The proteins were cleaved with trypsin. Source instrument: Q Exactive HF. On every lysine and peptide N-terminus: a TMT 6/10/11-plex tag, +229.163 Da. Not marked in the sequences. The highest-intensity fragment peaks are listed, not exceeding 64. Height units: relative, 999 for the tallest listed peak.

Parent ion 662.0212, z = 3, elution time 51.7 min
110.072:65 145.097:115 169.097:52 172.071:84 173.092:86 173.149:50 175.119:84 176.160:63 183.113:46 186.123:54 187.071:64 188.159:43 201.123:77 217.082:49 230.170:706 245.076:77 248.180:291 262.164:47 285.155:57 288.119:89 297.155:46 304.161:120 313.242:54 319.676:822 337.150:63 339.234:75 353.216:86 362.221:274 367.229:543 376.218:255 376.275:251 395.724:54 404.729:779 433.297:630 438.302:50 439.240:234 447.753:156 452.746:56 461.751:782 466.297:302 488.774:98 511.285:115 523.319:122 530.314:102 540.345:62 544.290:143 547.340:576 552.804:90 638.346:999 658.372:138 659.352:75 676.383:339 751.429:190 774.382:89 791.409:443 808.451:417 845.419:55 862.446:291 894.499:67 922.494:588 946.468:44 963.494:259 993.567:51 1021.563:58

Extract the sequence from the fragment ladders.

Given a precursor m/z of 662.0212 and a charge of 3+, the neutral mass equals 1983.042 Da.

Reading the y ions from the C-terminus, with water plus a proton (19.018) as the start:
y1 376.275: +357.257 = K(+229.16)
y2 433.297: +57.022 = G
y3 547.340: +114.043 = N
y4 676.383: +129.043 = E
y5 791.409: +115.026 = D
y6 862.446: +71.037 = A
y7 963.494: +101.048 = T
Difference between MH+ and the last y ion: 1020.56 = a gap, not read here

The b ladder begins at 1.007 (a proton) and is read from the N-terminus:
b1 367.229: +366.222 = H with the terminal +229.16
b2 466.297: +99.068 = V
b3 523.319: +57.022 = G
b4 638.346: +115.027 = D
b5 751.429: +113.083 = L/I
b6 808.451: +57.022 = G
b7 922.494: +114.043 = N
b8 1021.563: +99.069 = V

The peptide assignment is HVGDLGNVTADENGK, for which the calculated mass is 1983.043 Da. The mass differences alone cannot distinguish L from I.

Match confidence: 99%
Peak annotations:
638.346 → b4
319.676 → b4^2
461.751 → b7^2
404.729 → b6^2
230.170 → cleaved tag
433.297 → y2
922.494 → b7
547.340 → y3
367.229 → b1
791.409 → y5
808.451 → b6
676.383 → y4
466.297 → b2
862.446 → y6
963.494 → y7
376.218 → b5^2
376.275 → y1
751.429 → b5
658.372 → y4-18
523.319 → b3
145.097 → internal-TA-28
511.285 → b8^2
530.314 → y3-17
552.804 → b9-18^2
288.119 → internal-TAD
774.382 → y5-17
173.092 → internal-TA
172.071 → internal-GN
245.076 → internal-DE
201.123 → internal-VT
339.234 → a1
659.352 → y4-17
894.499 → a7
110.072 → imm H
187.071 → internal-AD
1021.563 → b8
285.155 → internal-LGN
452.746 → b7-18^2
845.419 → y6-17
395.724 → b6-18^2
993.567 → a8
438.302 → a2
217.082 → internal-DE-28
262.164 → b3^2
183.113 → internal-VT-18
946.468 → y7-17